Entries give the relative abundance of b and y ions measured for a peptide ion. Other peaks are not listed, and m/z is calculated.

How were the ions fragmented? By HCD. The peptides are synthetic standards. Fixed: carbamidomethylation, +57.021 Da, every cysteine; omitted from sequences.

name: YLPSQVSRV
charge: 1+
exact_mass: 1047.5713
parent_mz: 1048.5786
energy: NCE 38
data:
  931.50: 100.0  # b8
  277.15: 83.3  # b2
  772.43: 71.2  # y7
  361.22: 54.5  # y3
  274.19: 40.9  # y2
  460.29: 33.3  # y4
  688.37: 27.3  # b6
  589.30: 22.7  # b5
  885.52: 21.2  # y8
  588.35: 19.7  # y5
  374.21: 16.7  # b3

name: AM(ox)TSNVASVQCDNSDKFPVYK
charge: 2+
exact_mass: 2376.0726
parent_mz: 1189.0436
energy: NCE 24
data:
  506.30: 100.0  # y4
  1500.68: 41.0  # y12
  620.27: 39.0  # b6
  1686.78: 38.0  # y14
  1871.79: 36.0  # b17
  1757.82: 33.0  # y15
  310.18: 31.0  # y2
  653.37: 29.0  # y5
  1097.56: 28.0  # y9
  691.31: 27.0  # b7
  781.46: 27.0  # y6
  1372.62: 22.0  # y11
  1080.01: 17.0  # y19++
  1599.75: 15.0  # y13
  1005.47: 14.0  # b10
  1034.46: 12.0  # b19++
  1280.52: 10.0  # b12
  1596.63: 10.0  # b15
  778.34: 9.0  # b8
  877.41: 9.0  # b9
  1115.99: 9.0  # b20++
  1029.48: 8.0  # y18++
  147.11: 7.0  # y1
  521.20: 7.0  # b5
  879.41: 7.0  # y15++
  928.95: 7.0  # y16++
  985.97: 7.0  # y17++
  219.08: 6.0  # b2
  1212.59: 5.0  # y10

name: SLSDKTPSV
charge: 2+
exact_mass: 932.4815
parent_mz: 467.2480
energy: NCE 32
data:
  733.37: 100.0  # y7
  302.17: 99.0  # y3
  201.12: 78.0  # b2
  403.22: 34.0  # y4
  118.09: 22.0  # y1
  632.33: 18.0  # b6
  205.12: 14.0  # y2
  531.31: 13.0  # y5
  646.34: 12.0  # y6
  816.41: 7.0  # b8
  288.16: 5.0  # b3
  367.19: 3.0  # y7++
  729.38: 3.0  # b7

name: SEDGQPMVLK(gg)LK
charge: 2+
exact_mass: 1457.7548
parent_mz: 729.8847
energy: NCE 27
data:
  942.58: 100.0  # y7
  517.19: 12.0  # b5
  332.11: 11.0  # b3
  217.08: 10.0  # b2
  471.79: 8.0  # y7++
  615.42: 8.0  # y4
  147.11: 6.0  # y1
  502.33: 5.0  # y3
  714.49: 5.0  # y5
  1242.69: 5.0  # y10
  389.13: 4.0  # b4
  845.53: 4.0  # y6
  1127.66: 4.0  # y9
  260.20: 3.0  # y2
  844.35: 2.0  # b8
  1070.64: 2.0  # y8

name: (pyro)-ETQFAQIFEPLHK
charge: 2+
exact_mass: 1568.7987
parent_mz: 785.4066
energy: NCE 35
data:
  341.15: 100.0  # b3
  494.31: 75.0  # y4
  488.21: 61.0  # b4
  284.17: 39.0  # y2
  559.25: 28.0  # b5
  770.42: 26.0  # y6
  883.50: 19.0  # y7
  1082.60: 13.0  # y9
  623.35: 8.0  # y5
  1011.56: 8.0  # y8
  147.11: 6.0  # y1
  213.09: 5.0  # b2
  397.26: 4.0  # y3
  687.31: 4.0  # b6
  800.39: 4.0  # b7
  1229.67: 4.0  # y10

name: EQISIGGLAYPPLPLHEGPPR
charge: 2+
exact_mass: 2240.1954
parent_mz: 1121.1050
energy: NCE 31
data:
  1209.67: 100.0  # y11
  902.48: 19.0  # y8
  1112.62: 19.0  # y10
  1372.74: 18.0  # y12
  258.11: 17.0  # b2
  426.25: 16.0  # y4
  1443.77: 15.0  # y13
  605.34: 13.0  # y11++
  1670.90: 13.0  # y16
  371.19: 7.0  # b3
  175.12: 5.0  # y1
  458.22: 5.0  # b4
  555.29: 5.0  # y5
  692.35: 5.0  # y6
  869.47: 5.0  # b9
  369.22: 4.0  # y3
  685.35: 4.0  # b7
  1613.88: 4.0  # y15
  272.17: 3.0  # y2
  798.44: 3.0  # b8
  1015.57: 3.0  # y9
  1032.54: 3.0  # b10
  1556.86: 3.0  # y14
  1871.02: 2.0  # y18
  628.33: 1.0  # b6
  1783.99: 1.0  # y17

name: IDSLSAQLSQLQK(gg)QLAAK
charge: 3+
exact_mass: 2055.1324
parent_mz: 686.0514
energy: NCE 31
data:
  229.12: 100.0  # b2
  814.46: 63.0  # y14++
  316.15: 56.0  # b3
  1228.70: 53.0  # y10
  289.19: 40.0  # y3
  772.47: 39.0  # y6
  218.15: 37.0  # y2
  900.53: 36.0  # y7
  914.52: 34.0  # y16++
  1013.61: 32.0  # y8
  530.33: 27.0  # y5
  972.03: 26.0  # y17++
  402.27: 24.0  # y4
  147.11: 23.0  # y1
  770.94: 19.0  # y13++
  1141.67: 19.0  # y9
  671.40: 17.0  # y11++
  1341.78: 17.0  # y11
  735.43: 16.0  # y12++
  614.85: 14.0  # y10++
  871.00: 12.0  # y15++
  507.31: 8.0  # y8++
  828.45: 5.0  # b8
  1043.54: 5.0  # b10
  1469.84: 5.0  # y12
  571.34: 4.0  # y9++
  587.30: 4.0  # b6
  429.23: 3.0  # b4
  386.74: 2.0  # y6++

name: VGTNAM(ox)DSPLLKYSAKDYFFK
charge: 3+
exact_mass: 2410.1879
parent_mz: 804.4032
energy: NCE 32
data:
  911.47: 100.0  # y15++
  1168.57: 88.5  # y9
  1005.50: 76.9  # y8
  853.96: 69.2  # y14++
  984.99: 69.2  # y16++
  147.11: 65.4  # y1
  604.31: 65.4  # y4
  1020.51: 65.4  # y17++
  294.18: 57.7  # y2
  719.34: 57.7  # y5
  810.45: 53.9  # y13++
  1296.66: 46.1  # y10
  157.10: 38.5  # b2
  1077.53: 38.5  # y18++
  258.14: 34.6  # b3
  918.47: 30.8  # y7
  648.83: 26.9  # y10++
  705.38: 23.1  # y11++
  847.43: 23.1  # y6
  584.79: 19.2  # y9++
  985.98: 19.2  # b18++
  1409.75: 19.2  # y11
  1156.57: 15.4  # y20++
  747.37: 11.5  # b14++